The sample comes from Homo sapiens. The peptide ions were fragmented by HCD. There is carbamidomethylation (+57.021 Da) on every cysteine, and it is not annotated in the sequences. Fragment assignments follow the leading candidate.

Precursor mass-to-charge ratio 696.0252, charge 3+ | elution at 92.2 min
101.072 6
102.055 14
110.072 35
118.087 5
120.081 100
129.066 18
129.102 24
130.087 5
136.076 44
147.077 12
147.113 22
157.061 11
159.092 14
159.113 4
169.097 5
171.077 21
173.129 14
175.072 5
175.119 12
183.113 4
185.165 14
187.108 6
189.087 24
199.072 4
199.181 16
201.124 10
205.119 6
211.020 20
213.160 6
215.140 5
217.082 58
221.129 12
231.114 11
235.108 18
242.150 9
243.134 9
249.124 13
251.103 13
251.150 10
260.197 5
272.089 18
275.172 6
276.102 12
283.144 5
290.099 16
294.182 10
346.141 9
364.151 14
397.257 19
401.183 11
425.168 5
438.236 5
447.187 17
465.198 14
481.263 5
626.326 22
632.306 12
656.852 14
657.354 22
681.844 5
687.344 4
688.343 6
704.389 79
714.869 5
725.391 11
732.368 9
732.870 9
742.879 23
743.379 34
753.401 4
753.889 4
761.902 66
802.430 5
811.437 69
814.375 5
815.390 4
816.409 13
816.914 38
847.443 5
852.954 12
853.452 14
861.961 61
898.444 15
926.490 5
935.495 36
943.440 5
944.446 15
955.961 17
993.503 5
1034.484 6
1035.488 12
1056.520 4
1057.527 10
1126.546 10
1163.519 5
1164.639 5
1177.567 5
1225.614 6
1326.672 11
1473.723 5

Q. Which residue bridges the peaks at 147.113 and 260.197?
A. The match is leucine or isoleucine (L/I): gap 113.084, residue mass 113.084.

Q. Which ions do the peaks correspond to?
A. Q immonium = 101.072, H immonium = 110.072, F immonium = 120.081, y1-H2O = 129.102, y1-NH3 = 130.087, y1 = 147.113, internal TV-CO = 173.129, internal TV-H2O = 183.113, a2 = 189.087, b2-H2O = 199.072, internal TV = 201.124, internal LT = 215.140, b2 = 217.082, internal FT-CO = 221.129, internal FT-H2O = 231.114, internal FT = 249.124, internal HI = 251.150, y2 = 260.197, b3-H2O = 346.141, b3 = 364.151, y3 = 397.257, b4-H2O = 447.187, b4 = 465.198, y6 = 626.326, y13^2 = 704.389, y7 = 725.391, y14^2 = 761.902, y15-H2O^2 = 802.430, y15^2 = 811.437, y16-H2O^2 = 852.954, y8 = 853.452, y16^2 = 861.961, y17-H2O^2 = 926.490, y17^2 = 935.495, y11 = 1164.639

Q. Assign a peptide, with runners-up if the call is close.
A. TDFTVDSRPLTQVGGDHIK
Match probability: 0.99
Close rivals: n/a

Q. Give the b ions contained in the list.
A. b2, b3 and b4.

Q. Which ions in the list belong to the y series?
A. y1, y2, y3, y6, y7, y8, y11, y13, y14, y15, y16 and y17.

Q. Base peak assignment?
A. The annotation at m/z 120.081 is F immonium, which stands for the immonium ion of phenylalanine.